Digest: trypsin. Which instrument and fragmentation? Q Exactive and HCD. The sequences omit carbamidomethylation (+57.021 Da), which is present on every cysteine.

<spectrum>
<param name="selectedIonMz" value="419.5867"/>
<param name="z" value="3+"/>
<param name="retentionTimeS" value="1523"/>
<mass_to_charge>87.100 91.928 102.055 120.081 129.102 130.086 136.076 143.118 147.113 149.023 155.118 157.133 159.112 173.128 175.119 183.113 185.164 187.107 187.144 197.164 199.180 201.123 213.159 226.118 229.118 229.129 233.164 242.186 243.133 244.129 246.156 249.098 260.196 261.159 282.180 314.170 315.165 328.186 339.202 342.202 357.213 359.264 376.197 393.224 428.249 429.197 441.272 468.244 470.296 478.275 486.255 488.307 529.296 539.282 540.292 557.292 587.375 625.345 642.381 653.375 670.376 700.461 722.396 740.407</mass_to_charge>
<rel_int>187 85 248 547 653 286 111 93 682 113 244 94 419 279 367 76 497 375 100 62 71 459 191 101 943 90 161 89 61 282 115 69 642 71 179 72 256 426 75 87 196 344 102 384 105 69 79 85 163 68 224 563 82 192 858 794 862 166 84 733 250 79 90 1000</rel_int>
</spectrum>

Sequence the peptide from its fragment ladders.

Neutral precursor mass: 1255.738 Da, from m/z 419.5867 at charge 3+.

y ions read from the C-terminal end; the starting point is water plus a proton (19.018):
y1 147.113: +128.095 = K
y2 260.196: +113.083 = L/I
y3 359.264: +99.068 = V
y4 488.307: +129.043 = E
y5 587.375: +99.068 = V
y6 700.461: +113.086 = L/I
MH+ - last y ion: 556.28 = a stretch that the mass alone does not identify

b series, N-terminal residue first, counted from a proton (1.007):
b2 244.129: +243.122 = maybe D + K, or R + S; order not shown
b3 357.213: +113.084 = L/I
b4 486.255: +129.042 = E
b5 557.292: +71.037 = A
b6 670.376: +113.084 = L/I

Together the steps give <243.122>LEALVEVLK, with each open stretch written as its mass. L is written for L/I.

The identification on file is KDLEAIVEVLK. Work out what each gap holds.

KD accounts for the 243.122 gap (calc. 243.122).
The whole peptide comes to 1255.739 Da, against 1255.738 measured.

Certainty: near certain, 99%
Marked peaks:
m/z 102.055: Imm-E
m/z 129.102: y1-H2O
m/z 130.086: y1-NH3
m/z 147.113: y1
m/z 226.118: b2-H2O
m/z 242.186: y2-H2O
m/z 244.129: b2
m/z 260.196: y2
m/z 314.170: internal LEA
m/z 328.186: internal VEV
m/z 339.202: b3-H2O
m/z 342.202: internal IVE
m/z 357.213: b3
m/z 359.264: y3
m/z 429.197: internal DLEA
m/z 441.272: internal IVEV
m/z 468.244: b4-H2O
m/z 470.296: y4-H2O
m/z 486.255: b4
m/z 488.307: y4
m/z 529.296: a5
m/z 539.282: b5-H2O
m/z 557.292: b5
m/z 587.375: y5
m/z 642.381: a6
m/z 670.376: b6
m/z 700.461: y6
Likely co-fragmented peptide: VSLFFAR/2 at m/z 420.24, with y1 175.119, b2 187.107, y2 246.156, y3 393.224, y4 540.292, y5 653.375, y6 740.407